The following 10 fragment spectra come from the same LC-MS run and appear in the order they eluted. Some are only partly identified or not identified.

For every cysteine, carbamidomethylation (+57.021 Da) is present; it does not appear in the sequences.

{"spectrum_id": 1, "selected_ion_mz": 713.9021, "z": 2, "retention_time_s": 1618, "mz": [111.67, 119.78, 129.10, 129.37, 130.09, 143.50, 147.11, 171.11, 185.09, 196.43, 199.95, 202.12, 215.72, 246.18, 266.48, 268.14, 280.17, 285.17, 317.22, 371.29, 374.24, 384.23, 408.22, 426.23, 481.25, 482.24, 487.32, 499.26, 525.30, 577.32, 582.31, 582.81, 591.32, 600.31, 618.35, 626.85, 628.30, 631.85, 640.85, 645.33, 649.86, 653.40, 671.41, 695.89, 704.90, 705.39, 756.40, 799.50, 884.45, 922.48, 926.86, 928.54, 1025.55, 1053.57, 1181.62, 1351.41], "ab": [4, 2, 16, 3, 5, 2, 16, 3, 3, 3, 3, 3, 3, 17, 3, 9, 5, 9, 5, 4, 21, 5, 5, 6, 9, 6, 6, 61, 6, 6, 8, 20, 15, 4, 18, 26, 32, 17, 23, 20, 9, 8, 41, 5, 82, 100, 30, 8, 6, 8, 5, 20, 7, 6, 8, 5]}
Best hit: QRVDEKPSLGAVK
Certainty: 99%
Mods: none; Mass error: -3.0 ppm; Protein: Protein PRRC2B (PRRC2B, Q5JSZ5); Order not shown by the fragments: Q1-R2, P7-S8
Annotated peaks: {"147.11": "y1", "246.18": "y2", "317.22": "y3", "374.24": "y4", "487.32": "y5", "671.41": "y7", "799.50": "y8", "928.54": "y9", "285.17": "b2", "384.23": "b3", "499.26": "b4", "628.30": "b5", "756.40": "b6", "1053.57": "b9", "1181.62": "b11", "591.32": "b11^2+", "640.85": "b12^2+", "129.10": "y1-H2O", "130.09": "y1-NH3", "653.40": "y7-H2O", "1025.55": "y10-H2O", "268.14": "b2-NH3", "481.25": "b4-H2O", "922.48": "b8-H2O", "582.31": "b11-H2O^2+", "582.81": "b11-NH3^2+", "631.85": "b12-H2O^2+", "600.31": "a5", "704.90": "p-H2O^2+", "705.39": "p-NH3^2+", "171.11": "internal LG", "185.09": "internal PS", "426.23": "internal PSLGA", "525.30": "internal PSLGAV"}

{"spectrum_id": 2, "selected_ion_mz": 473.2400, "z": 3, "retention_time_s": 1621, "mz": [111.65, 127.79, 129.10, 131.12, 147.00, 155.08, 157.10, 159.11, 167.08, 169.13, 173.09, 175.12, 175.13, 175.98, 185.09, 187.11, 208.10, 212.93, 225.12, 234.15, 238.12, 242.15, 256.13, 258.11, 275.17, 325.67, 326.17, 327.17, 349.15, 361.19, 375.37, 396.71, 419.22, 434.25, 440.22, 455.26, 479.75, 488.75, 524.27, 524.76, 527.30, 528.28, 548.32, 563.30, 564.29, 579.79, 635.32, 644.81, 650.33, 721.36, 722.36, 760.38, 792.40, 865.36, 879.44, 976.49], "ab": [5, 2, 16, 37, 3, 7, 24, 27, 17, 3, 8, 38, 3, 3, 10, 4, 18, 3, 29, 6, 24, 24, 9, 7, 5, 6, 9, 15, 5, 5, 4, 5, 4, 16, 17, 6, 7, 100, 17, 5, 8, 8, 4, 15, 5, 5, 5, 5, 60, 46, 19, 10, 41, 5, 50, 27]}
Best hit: LQEAPSAASQ[Deamidated]MKR
Certainty: 99%
Mods: deamidation on Q10; Mass error: -3.5 ppm; Protein: Protein PRRC2B (PRRC2B, Q5JSZ5); Order not shown by the fragments: L1-Q2, M11-K12
Annotated peaks: {"175.12": "y1", "434.25": "y3", "563.30": "y4", "650.33": "y5", "325.67": "y5^2+", "721.36": "y6", "361.19": "y6^2+", "792.40": "y7", "396.71": "y7^2+", "879.44": "y8", "440.22": "y8^2+", "976.49": "y9", "488.75": "y9^2+", "524.27": "y10^2+", "242.15": "b2", "479.75": "y9-H2O^2+", "579.79": "y11-H2O^2+", "225.12": "b2-NH3", "157.10": "internal PS-CO", "167.08": "internal PS-H2O", "185.09": "internal PS", "238.12": "internal APS-H2O", "256.13": "internal APS", "258.11": "internal QE", "327.17": "internal APSA"}

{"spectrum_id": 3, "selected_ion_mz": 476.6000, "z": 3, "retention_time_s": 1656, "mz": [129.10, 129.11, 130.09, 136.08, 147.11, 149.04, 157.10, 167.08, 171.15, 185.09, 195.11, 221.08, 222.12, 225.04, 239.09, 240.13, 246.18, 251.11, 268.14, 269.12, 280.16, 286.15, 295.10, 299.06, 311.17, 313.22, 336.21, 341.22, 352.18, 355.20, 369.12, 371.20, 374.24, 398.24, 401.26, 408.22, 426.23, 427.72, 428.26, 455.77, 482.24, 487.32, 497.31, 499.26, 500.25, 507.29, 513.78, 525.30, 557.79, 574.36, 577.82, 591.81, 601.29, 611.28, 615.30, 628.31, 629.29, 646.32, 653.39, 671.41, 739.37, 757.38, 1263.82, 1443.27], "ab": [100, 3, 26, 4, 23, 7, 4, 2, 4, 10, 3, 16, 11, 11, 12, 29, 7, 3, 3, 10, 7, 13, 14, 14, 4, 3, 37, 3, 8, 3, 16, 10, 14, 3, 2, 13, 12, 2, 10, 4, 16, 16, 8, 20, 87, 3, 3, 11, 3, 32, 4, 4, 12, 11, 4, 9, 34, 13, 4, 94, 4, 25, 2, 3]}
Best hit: Q[Deamidated]RVDEKPSLGAVK
Certainty: 99%
Mods: deamidation on Q1; Mass error: +0.1 ppm; Protein: Protein PRRC2B (PRRC2B, Q5JSZ5); Order not shown by the fragments: Q1-R2, V3-D4, G10-A11
Annotated peaks: {"147.11": "y1", "246.18": "y2", "374.24": "y4", "487.32": "y5", "574.36": "y6", "671.41": "y7", "336.21": "y7^2+", "286.15": "b2", "500.25": "b4", "629.29": "b5", "757.38": "b6", "427.72": "b7^2+", "591.81": "b11^2+", "129.10": "y1-H2O", "130.09": "y1-NH3", "653.39": "y7-H2O", "455.77": "y9-H2O^2+", "268.14": "b2-H2O", "269.12": "b2-NH3", "482.24": "b4-H2O", "611.28": "b5-H2O", "739.37": "b6-H2O", "601.29": "a5", "157.10": "internal PS-CO", "167.08": "internal PS-H2O", "185.09": "internal PS", "355.20": "internal EKP", "371.20": "internal RVD", "426.23": "internal PSLGA", "525.30": "internal PSLGAV", "129.11": "immonium R"}

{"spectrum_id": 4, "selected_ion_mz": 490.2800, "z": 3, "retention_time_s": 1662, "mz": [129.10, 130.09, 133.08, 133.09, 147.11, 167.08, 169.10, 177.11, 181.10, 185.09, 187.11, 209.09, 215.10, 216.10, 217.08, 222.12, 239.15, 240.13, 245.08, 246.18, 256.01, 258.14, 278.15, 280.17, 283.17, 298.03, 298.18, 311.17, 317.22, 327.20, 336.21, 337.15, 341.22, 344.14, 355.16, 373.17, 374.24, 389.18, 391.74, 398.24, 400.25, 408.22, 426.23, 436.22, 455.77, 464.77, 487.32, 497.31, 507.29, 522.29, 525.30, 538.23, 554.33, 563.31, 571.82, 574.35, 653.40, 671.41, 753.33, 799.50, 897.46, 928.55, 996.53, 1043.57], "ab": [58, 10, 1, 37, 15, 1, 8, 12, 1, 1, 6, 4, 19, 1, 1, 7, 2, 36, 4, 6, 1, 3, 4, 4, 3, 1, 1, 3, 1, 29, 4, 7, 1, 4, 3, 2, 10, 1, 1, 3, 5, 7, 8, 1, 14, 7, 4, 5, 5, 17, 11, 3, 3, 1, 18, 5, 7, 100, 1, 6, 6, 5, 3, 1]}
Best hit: [Acetyl]-QRVDEKPSLGAVK
Certainty: 90%
Mods: acetylation on the N-terminus; Mass error: +9.3 ppm; Protein: Protein PRRC2B (PRRC2B, Q5JSZ5); Order not shown by the fragments: Q1-R2
Annotated peaks: {"147.11": "y1", "246.18": "y2", "317.22": "y3", "374.24": "y4", "487.32": "y5", "574.35": "y6", "671.41": "y7", "336.21": "y7^2+", "799.50": "y8", "400.25": "y8^2+", "928.55": "y9", "464.77": "y9^2+", "1043.57": "y10", "522.29": "y10^2+", "571.82": "y11^2+", "129.10": "y1-H2O", "130.09": "y1-NH3", "653.40": "y7-H2O", "327.20": "y7-H2O^2+", "391.74": "y8-NH3^2+", "455.77": "y9-H2O^2+", "563.31": "y11-NH3^2+", "167.08": "internal PS-H2O", "185.09": "internal PS", "187.11": "internal VD-CO", "215.10": "internal VD", "217.08": "internal DE-CO", "240.13": "internal EK-H2O", "245.08": "internal DE", "258.14": "internal EK", "280.17": "internal PSL-H2O", "298.18": "internal PSL", "341.22": "internal LGAV", "344.14": "internal VDE", "355.16": "internal DEK-H2O", "373.17": "internal DEK", "426.23": "internal PSLGA", "525.30": "internal PSLGAV"}

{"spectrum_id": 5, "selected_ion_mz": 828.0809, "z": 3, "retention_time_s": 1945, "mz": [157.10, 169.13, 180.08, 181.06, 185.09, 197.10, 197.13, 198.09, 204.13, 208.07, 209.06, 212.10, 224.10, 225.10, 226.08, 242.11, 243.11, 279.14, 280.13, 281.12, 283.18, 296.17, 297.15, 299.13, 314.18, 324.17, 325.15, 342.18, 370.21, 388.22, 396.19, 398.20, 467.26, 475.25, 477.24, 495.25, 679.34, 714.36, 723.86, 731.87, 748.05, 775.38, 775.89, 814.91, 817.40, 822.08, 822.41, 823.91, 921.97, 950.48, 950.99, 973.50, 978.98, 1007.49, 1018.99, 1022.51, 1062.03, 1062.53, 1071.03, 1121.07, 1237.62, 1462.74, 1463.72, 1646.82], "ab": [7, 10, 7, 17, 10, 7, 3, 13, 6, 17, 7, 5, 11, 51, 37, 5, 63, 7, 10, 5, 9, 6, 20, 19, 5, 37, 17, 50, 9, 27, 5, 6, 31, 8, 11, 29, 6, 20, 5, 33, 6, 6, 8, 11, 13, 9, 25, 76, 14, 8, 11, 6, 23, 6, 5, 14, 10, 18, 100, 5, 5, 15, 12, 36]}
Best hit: QNVPSGGPVPSPQTYRPSSASPSGK
Certainty: 99%
Mods: none; Mass error: -1.6 ppm; Protein: Protein PRRC2B (PRRC2B, Q5JSZ5); Order not shown by the fragments: Q1-N2, P8-V9, P12-Q13, T14-Y15, P17-A20, P22-S23, G24-K25
Annotated peaks: {"204.13": "y2", "388.22": "y4", "475.25": "y5", "817.40": "y9", "973.50": "y10", "1237.62": "y12", "1462.74": "y14", "731.87": "y14^2+", "775.38": "y15^2+", "1646.82": "y16", "823.91": "y16^2+", "921.97": "y18^2+", "950.48": "y19^2+", "978.98": "y20^2+", "1022.51": "y21^2+", "1071.03": "y22^2+", "714.36": "y22^3+", "243.11": "b2", "342.18": "b3", "370.21": "y4-H2O", "814.91": "y16-H2O^2+", "1062.03": "y22-H2O^2+", "1062.53": "y22-NH3^2+", "225.10": "b2-H2O", "226.08": "b2-NH3", "324.17": "b3-H2O", "325.15": "b3-NH3", "314.18": "a3", "822.08": "p-H2O^3+", "822.41": "p-NH3^3+", "157.10": "internal PS-CO", "169.13": "internal VP-CO", "185.09": "internal PS", "197.13": "internal VP", "212.10": "internal GGP", "224.10": "internal PSG-H2O", "242.11": "internal PSG", "299.13": "internal PSGG", "396.19": "internal PSGGP", "398.20": "internal NVPS", "495.25": "internal PSGGPV", "775.89": "y15^2+ isotope", "950.99": "y19^2+ isotope"}

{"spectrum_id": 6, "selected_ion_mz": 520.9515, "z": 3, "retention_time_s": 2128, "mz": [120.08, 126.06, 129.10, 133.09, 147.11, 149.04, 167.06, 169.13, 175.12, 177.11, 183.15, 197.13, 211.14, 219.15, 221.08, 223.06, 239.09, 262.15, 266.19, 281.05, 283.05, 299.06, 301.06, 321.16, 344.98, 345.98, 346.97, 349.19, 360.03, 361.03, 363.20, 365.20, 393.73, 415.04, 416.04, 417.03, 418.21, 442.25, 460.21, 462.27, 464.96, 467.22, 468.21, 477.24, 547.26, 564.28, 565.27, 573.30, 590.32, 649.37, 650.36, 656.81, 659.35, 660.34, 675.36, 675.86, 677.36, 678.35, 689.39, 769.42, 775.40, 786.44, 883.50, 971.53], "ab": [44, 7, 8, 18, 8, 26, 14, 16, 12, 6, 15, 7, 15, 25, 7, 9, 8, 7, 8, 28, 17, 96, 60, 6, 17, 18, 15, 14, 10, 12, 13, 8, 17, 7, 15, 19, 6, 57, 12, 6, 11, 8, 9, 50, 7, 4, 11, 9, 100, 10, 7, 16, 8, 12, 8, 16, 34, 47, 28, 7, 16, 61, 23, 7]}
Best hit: IPPPGSQ[Deamidated]PPVLNTSR
Certainty: 70%
Alternative assignments: IPPPGSQPPVLNTSR selected as M+1 [30%]
Deamidation and a 13C precursor both add about 1 Da.
Protein: Protein PRRC2B (PRRC2B, Q5JSZ5)
Annotated peaks (top candidate): {"175.12": "y1", "262.15": "y2", "363.20": "y3", "477.24": "y4", "590.32": "y5", "689.39": "y6", "786.44": "y7", "393.73": "y7^2+", "883.50": "y8", "442.25": "y8^2+", "675.86": "y13^2+", "211.14": "b2", "462.27": "b5", "678.35": "b7", "775.40": "b8", "971.53": "b10", "460.21": "y4-NH3", "573.30": "y5-NH3", "769.42": "y7-NH3", "660.34": "b7-H2O", "183.15": "a2", "169.13": "internal PV-CO", "197.13": "internal PV", "349.19": "internal PPPG"}

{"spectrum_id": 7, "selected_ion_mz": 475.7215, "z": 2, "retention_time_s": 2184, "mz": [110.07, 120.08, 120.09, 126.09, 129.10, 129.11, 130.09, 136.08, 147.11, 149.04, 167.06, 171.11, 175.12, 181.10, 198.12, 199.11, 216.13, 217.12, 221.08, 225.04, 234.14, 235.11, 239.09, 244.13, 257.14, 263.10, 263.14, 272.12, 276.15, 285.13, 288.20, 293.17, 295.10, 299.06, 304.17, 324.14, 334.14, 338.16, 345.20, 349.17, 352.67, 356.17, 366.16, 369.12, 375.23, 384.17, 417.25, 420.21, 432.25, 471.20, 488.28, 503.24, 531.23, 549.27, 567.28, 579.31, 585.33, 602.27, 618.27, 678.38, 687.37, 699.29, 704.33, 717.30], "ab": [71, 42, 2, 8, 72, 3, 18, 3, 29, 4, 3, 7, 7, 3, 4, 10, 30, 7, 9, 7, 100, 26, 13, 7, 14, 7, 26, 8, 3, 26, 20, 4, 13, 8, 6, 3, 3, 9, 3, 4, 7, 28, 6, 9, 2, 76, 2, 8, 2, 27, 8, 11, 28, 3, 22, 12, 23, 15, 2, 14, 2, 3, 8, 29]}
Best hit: [Acetyl]-GFHFADSK
Certainty: 99%
Mods: acetylation on the N-terminus; Mass error: -1.0 ppm; Protein: Protein PRRC2B (PRRC2B, Q5JSZ5); Order not shown by the fragments: G1-F2
Annotated peaks: {"147.11": "y1", "234.14": "y2", "349.17": "y3", "420.21": "y4", "567.28": "y5", "704.33": "y6", "352.67": "y6^2+", "384.17": "b3", "531.23": "b4", "602.27": "b5", "717.30": "b6", "129.10": "y1-H2O", "130.09": "y1-NH3", "216.13": "y2-H2O", "217.12": "y2-NH3", "549.27": "y5-H2O", "366.16": "b3-H2O", "699.29": "b6-H2O", "356.17": "a3", "503.24": "a4", "257.14": "internal FH-CO", "285.13": "internal FH", "334.14": "internal FAD", "471.20": "internal HFAD", "110.07": "immonium H", "120.08": "immonium F"}

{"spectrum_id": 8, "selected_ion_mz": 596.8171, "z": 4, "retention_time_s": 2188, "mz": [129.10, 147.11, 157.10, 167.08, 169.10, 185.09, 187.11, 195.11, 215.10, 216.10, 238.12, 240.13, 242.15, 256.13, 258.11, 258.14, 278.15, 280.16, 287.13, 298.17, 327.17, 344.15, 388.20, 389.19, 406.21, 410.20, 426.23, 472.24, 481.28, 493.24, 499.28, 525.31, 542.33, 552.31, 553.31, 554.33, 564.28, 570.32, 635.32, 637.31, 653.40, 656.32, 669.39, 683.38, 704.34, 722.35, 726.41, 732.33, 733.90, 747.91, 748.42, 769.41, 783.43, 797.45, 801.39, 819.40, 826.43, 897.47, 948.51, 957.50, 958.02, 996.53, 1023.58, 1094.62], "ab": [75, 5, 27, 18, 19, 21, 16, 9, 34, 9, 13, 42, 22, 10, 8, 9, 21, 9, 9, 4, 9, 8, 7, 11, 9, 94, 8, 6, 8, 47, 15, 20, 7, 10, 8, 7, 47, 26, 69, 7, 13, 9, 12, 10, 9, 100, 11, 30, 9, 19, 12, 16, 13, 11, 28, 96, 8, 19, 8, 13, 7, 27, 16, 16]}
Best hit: VDEKPSLGAVKLQEAPSAASQMK
Certainty: 99%
Mods: none; Mass error: -1.0 ppm; Protein: Protein PRRC2B (PRRC2B, Q5JSZ5); Order not shown by the fragments: V1-D2, P5-S6, K11-Q13
Annotated peaks: {"147.11": "y1", "278.15": "y2", "406.21": "y3", "493.24": "y4", "564.28": "y5", "635.32": "y6", "722.35": "y7", "819.40": "y8", "410.20": "y8^2+", "215.10": "b2", "344.15": "b3", "472.24": "b4", "656.32": "b6", "769.41": "b7", "826.43": "b8", "897.47": "b9", "996.53": "b10", "683.38": "b13^2+", "747.91": "b14^2+", "783.43": "b15^2+", "129.10": "y1-H2O", "388.20": "y3-H2O", "389.19": "y3-NH3", "238.12": "y4-H2O^2+", "704.34": "y7-H2O", "801.39": "y8-H2O", "948.51": "y19-NH3^2+", "187.11": "a2", "157.10": "internal PS-CO", "167.08": "internal PS-H2O", "169.10": "internal AP", "185.09": "internal PS", "216.10": "internal SQ", "240.13": "internal EK-H2O", "242.15": "internal LQ", "256.13": "internal APS", "258.11": "internal QE", "258.14": "internal EK", "280.16": "internal PSL-H2O", "287.13": "internal ASQ", "298.17": "internal PSL", "327.17": "internal APSA", "426.23": "internal PSLGA", "499.28": "internal KLQE", "525.31": "internal PSLGAV"}

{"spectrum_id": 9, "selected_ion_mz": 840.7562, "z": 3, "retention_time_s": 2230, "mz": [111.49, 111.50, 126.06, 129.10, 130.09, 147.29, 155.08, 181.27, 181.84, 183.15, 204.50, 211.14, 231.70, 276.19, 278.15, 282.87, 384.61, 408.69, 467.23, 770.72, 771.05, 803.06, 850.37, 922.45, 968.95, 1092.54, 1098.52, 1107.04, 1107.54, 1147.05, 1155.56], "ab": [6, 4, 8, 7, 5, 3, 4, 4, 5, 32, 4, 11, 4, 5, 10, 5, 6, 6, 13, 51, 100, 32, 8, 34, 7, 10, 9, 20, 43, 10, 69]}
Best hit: IPPPGSQPPVLNTSREPSQMEMK
Certainty: 60%
Annotated peaks: {"278.15": "y2", "850.37": "y7", "922.45": "y16^2+", "1107.04": "y20^2+", "1155.56": "y21^2+", "770.72": "y21^3+", "803.06": "y22^3+", "211.14": "b2", "129.10": "y1-H2O", "130.09": "y1-NH3", "1098.52": "y20-NH3^2+", "1147.05": "y21-NH3^2+", "183.15": "a2", "467.23": "internal PPGSQ", "771.05": "y21^3+ isotope", "1107.54": "y20^2+ isotope"}

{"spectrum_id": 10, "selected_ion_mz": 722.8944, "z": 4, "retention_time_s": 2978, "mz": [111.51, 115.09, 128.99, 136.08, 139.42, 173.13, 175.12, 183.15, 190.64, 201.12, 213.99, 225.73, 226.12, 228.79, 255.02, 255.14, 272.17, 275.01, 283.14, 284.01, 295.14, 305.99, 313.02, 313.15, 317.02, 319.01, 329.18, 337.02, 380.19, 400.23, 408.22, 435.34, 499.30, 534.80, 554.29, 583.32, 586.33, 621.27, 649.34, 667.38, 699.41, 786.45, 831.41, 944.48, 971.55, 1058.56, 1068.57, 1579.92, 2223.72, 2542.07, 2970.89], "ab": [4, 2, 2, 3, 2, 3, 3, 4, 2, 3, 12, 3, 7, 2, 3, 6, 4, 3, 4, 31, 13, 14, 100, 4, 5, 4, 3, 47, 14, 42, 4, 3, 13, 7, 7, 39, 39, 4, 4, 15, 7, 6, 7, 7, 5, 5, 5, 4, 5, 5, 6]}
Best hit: YGSGQQPLILPQSIQLPPGQSLSVGAPR
Certainty: 90%
Mods: none; Mass error: -2.5 ppm; Protein: Protein PRRC2B (PRRC2B, Q5JSZ5); Order not shown by the fragments: Y1-Q6, P7-L8, L10-L16, P18-Q20, G25-A26
Annotated peaks: {"175.12": "y1", "272.17": "y2", "400.23": "y4", "499.30": "y5", "586.33": "y6", "699.41": "y7", "786.45": "y8", "1068.57": "y11", "534.80": "y11^2+", "583.32": "y12^2+", "621.27": "b6", "831.41": "b8", "944.48": "b9", "255.14": "y2-NH3", "226.12": "internal GAP", "283.14": "internal PGQ", "295.14": "internal PQS-H2O", "313.15": "internal PQS", "329.18": "internal QSI", "380.19": "internal PPGQ", "554.29": "internal PQSIQ", "667.38": "internal PQSIQL", "136.08": "immonium Y"}

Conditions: The sample was prepared from Homo sapiens. Protein cleavage by trypsin. Precursors were fragmented using HCD.